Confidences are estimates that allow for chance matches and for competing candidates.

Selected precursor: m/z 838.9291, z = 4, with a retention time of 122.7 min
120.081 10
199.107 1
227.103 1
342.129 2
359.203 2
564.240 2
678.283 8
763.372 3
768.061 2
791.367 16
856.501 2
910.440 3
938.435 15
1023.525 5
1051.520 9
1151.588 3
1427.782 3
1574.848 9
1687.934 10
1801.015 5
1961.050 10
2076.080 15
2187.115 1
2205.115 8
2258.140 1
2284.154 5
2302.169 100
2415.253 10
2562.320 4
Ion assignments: 120.081 -> Imm-F; 199.107 -> internal PE-CO; 227.103 -> internal PE; 342.129 -> internal PED; 359.203 -> y3; 564.240 -> b4; 678.283 -> b5; 763.372 -> a6; 768.061 -> y19³⁺; 791.367 -> b6; 856.501 -> y7; 910.440 -> a7; 938.435 -> b7; 1023.525 -> a8; 1051.520 -> b8; 1151.588 -> y19²⁺; 1427.782 -> y12; 1574.848 -> y13; 1687.934 -> y14; 1801.015 -> y15; 1961.050 -> y16; 2076.080 -> y17; 2187.115 -> y18-H2O; 2205.115 -> y18; 2284.154 -> y19-H2O; 2302.169 -> y19; 2415.253 -> y20; 2562.320 -> y21
Best match: RYEDNIFLPEDC[+57.0215]LLFTIELDRVLESPR
Confidence: confident, 99%
Mods: carbamidomethylation on C12 | Formula: C150H234N38O47S | Cleavages seen: 14 of 26 | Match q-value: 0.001 | Observed mass: 3351.687 Da

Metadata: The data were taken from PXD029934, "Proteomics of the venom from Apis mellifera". The sample was taken from Apis mellifera. Conditions of this sample: material: crude venom. The proteins underwent trypsin digestion. These spectra were measured on Q Exactive HF-X.